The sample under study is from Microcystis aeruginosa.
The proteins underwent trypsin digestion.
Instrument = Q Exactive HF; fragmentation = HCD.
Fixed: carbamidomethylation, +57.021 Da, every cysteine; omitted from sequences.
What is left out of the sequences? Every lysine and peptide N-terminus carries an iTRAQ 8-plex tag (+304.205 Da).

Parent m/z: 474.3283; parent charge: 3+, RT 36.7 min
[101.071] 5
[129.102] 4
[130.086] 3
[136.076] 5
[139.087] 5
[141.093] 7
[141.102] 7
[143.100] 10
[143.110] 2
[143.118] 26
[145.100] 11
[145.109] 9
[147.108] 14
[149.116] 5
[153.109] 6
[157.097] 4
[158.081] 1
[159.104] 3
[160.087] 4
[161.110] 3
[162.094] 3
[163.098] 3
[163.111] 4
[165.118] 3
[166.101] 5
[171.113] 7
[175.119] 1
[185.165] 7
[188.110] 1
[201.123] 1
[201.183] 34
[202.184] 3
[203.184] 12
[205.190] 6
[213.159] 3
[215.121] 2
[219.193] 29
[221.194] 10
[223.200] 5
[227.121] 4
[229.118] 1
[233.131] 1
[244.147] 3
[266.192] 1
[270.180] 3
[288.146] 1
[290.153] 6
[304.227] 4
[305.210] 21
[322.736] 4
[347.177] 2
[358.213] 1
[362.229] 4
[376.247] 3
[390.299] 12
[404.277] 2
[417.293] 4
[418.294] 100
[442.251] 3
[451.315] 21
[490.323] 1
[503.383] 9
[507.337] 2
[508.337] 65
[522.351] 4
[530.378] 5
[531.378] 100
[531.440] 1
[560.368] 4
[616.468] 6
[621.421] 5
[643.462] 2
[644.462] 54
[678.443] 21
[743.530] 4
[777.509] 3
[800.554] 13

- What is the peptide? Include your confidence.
  1. LILVGLGK | 99%

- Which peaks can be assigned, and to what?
  129.10 -> int(VG-CO) | 143.12 -> int(GL-CO) | 157.10 -> int(VG) | 171.11 -> int(GL) | 185.17 -> int(LV-CO) | 213.16 -> int(LV) | 270.18 -> int(LVG) | 305.21 -> whole tag | 390.30 -> a1 | 418.29 -> b1 | 451.32 -> y1 | 503.38 -> a2 | 508.34 -> y2 | 531.38 -> b2 | 616.47 -> a3 | 621.42 -> y3 | 644.46 -> b3 | 678.44 -> y4 | 743.53 -> b4 | 777.51 -> y5 | 800.55 -> b5

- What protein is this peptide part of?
  Probable cytosol aminopeptidase (pepA, B0JL23), residues 73 to 80.

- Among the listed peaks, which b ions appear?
  b1, b2, b3, b4 and b5.

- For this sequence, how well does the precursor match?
  Computed m/z 474.3286, giving -0.5 ppm error.

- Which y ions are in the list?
  y1, y2, y3, y4 and y5.